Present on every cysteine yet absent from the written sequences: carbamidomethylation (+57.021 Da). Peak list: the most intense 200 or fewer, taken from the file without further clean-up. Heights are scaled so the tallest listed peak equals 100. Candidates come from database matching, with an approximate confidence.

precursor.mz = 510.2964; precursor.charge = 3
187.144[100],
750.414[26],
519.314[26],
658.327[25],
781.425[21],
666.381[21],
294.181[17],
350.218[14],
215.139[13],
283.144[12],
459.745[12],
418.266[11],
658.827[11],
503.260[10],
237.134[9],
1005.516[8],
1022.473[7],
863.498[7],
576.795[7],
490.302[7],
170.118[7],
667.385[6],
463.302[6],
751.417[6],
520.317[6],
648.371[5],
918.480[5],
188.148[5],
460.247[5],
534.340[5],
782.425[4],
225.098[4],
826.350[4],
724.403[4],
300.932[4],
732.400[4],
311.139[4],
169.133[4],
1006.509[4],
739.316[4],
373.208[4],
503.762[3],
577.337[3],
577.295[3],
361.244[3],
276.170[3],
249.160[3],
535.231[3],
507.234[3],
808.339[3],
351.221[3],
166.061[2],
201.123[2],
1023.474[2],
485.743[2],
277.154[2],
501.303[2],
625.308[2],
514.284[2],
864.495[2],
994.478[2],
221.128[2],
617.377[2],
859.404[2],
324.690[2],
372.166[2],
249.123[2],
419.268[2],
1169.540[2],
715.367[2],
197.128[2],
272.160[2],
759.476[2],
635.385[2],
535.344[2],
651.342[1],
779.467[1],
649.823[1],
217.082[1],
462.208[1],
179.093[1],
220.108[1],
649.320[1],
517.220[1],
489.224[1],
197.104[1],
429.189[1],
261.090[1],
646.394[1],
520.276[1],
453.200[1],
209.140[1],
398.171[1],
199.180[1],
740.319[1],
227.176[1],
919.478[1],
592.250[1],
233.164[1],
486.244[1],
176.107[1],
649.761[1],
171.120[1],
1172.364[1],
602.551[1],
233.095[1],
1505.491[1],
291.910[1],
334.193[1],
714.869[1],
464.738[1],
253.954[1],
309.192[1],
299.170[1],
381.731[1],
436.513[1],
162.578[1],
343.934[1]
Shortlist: {"VHLIATDIFTGK[+86.0368]K": "probable"}
PTMs: hydroxyisobutyrylation on K12 | Monoisotopic mass: 1527.8661 Da | Error: +0.8 ppm | Backbone bonds with an ion: 10 of 12 | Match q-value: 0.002 | Neutral mass: 1527.867 Da
Peaks accounted for: y(3)-NH3^2 at 201.123, a(2) at 209.140, b(2) at 237.134, b(6)-H2O^2 at 309.192, y(5)-H2O^2 at 324.690, b(3) at 350.218, b(3)+i at 351.221, y(2) at 361.244, internal-TGK[+86.0368] at 373.208, y(3) at 418.266, y(3)+i at 419.268, b(4) at 463.302, y(4)-H2O at 501.303, y(4) at 519.314, internal-FTGK[+86.0368] at 520.276, y(4)+i at 520.317, b(5) at 534.340, b(5)+i at 535.344, b(6)-H2O at 617.377, b(6) at 635.385, y(5)-H2O at 648.371, y(5) at 666.381, y(5)+i at 667.385, b(7)-H2O at 732.400, b(7) at 750.414, b(7)+i at 751.417, y(6) at 779.467, b(8) at 863.498, b(8)+i at 864.495

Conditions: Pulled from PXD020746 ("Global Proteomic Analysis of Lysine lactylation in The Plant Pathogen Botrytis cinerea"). Sample conditions: organism: Botrytis cinerea; strain: B05.10; material: mycelium; genotype: wild type; medium: YEPD; extract: anti-lactyllysine enriched tryptic peptides. The protease used was trypsin. Data were collected with HCD fragmentation on Q Exactive HF.